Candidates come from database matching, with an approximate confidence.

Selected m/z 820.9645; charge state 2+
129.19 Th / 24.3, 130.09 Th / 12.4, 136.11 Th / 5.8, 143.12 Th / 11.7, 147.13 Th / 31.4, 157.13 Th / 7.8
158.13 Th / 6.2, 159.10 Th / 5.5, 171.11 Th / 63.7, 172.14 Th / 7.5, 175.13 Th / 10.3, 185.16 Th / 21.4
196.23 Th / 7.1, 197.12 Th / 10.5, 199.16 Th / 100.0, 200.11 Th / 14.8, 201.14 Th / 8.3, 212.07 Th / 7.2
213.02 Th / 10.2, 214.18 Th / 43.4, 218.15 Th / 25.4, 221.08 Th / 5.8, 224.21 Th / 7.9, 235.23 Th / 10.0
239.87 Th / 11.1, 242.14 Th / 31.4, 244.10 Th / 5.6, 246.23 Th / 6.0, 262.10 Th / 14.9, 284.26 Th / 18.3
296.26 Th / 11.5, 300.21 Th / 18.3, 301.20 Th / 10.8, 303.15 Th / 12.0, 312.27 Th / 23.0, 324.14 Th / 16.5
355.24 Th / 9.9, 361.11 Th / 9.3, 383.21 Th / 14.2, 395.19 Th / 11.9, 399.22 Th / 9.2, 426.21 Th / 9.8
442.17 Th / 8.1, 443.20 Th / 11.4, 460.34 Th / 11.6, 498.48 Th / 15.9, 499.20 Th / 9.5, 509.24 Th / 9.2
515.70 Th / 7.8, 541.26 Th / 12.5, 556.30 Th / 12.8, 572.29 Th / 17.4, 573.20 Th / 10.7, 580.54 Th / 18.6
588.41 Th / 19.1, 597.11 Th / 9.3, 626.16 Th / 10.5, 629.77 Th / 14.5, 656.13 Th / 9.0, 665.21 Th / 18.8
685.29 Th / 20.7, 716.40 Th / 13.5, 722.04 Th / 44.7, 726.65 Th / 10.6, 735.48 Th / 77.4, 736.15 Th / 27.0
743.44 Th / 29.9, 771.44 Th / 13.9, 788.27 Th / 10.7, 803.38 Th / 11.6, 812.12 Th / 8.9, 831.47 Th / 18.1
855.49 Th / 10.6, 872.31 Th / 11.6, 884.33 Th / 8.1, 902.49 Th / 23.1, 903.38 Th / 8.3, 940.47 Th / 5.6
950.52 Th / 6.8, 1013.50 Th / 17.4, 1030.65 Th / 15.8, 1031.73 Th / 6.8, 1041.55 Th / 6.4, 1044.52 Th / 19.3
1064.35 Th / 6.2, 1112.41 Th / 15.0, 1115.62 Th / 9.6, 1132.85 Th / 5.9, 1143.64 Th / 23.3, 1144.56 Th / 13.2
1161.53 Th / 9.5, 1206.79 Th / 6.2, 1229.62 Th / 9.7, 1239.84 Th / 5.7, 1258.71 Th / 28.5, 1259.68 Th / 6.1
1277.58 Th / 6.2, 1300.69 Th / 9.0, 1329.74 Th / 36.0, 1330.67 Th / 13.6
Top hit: VVIADLQADKGEALAK, secure
Elemental formula: C72H125N19O24
Monoisotopic mass: 1639.9145 Da
Cleavages seen: 13 of 15
Residues whose order the peaks leave open: G11-E12, A13-L14
Peak labels: 199.16 [b2], 171.11 [a2], 722.04 [y14^2], 1329.74 [y13], 147.13 [y1], 1258.71 [y12], 218.15 [y2], 129.19 [y1-H2O], 1143.64 [y11], 902.49 [y9], 312.27 [b3], 588.41 [y6], 284.26 [a3], 831.47 [y8], 1013.50 [y10-NH3], 572.29 [y11^2], 1030.65 [y10], 383.21 [b4], 771.44 [y15^2], 1330.67 [y13 isotope], 716.40 [y7], 1144.56 [y11 isotope], 355.24 [a4], 812.12 [parent-H2O^2], 903.38 [y9 isotope], 515.70 [y10^2], 1031.73 [y10 isotope], 1259.68 [y12 isotope], 1239.84 [b12]

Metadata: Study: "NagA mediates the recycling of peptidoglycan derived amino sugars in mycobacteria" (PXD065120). Sampled organism(s): Mycolicibacterium smegmatis. Conditions of this sample: material: whole cells; medium: Middlebrook 7H9; time: mid-exponential phase (OD600 0.8); genotype: nagA deletion mutant. Proteolysis: trypsin. Spectra were acquired on Orbitrap Fusion. Fragment tolerance: 0.5 m/z.